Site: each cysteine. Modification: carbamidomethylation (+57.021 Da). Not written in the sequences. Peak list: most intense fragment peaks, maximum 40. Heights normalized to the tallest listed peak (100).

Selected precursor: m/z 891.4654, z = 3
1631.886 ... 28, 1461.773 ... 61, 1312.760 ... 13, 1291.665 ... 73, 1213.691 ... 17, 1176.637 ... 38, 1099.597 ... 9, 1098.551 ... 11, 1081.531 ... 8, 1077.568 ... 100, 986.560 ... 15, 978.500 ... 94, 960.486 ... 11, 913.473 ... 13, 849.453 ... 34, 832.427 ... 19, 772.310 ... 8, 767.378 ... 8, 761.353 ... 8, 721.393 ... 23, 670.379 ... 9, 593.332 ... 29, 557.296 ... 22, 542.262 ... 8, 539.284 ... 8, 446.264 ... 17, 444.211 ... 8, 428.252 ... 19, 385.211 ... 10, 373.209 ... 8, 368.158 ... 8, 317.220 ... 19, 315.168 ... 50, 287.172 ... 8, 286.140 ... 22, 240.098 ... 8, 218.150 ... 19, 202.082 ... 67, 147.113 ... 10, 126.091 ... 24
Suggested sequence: unidentified

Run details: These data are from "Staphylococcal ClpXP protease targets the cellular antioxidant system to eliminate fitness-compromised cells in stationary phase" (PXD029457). This one is from Staphylococcus aureus. Proteolytic enzyme: trypsin. Spectrometer: Orbitrap Fusion Lumos.